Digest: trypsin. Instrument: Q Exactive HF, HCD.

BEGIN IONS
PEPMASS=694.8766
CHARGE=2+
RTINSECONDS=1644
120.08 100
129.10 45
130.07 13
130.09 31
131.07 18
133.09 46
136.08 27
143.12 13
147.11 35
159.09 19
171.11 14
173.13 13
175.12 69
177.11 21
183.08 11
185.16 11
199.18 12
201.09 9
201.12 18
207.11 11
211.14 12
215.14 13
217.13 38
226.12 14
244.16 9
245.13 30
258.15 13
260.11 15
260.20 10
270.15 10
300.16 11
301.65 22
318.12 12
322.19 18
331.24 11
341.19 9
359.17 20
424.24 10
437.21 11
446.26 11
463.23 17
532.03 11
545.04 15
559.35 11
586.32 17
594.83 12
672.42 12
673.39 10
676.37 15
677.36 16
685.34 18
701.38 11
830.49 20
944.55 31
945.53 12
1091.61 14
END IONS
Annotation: 120.08 is immonium F; 129.10 is y1-H2O; 130.09 is y1-NH3; 147.11 is y1; 183.08 is b2-H2O; 201.09 is b2; 260.20 is y2; 270.15 is a3; 331.24 is y3; 359.17 is PFN internal; 446.26 is y4; 559.35 is y5; 586.32 is y11-NH3++; 594.83 is y11++; 672.42 is y6; 830.49 is y8; 944.55 is y9; 1091.61 is y10
First choice: [Acetyl]-SAPFNSALLDALK (near certain, 99%)
Elemental formula: C63H101N15O20
Calculated mass: 1387.7347 Da
Error: +2.8 ppm
Matched intensity: 38%
Bond coverage: 10 of 12
Order not shown by the fragments: S1-A2, S6-A7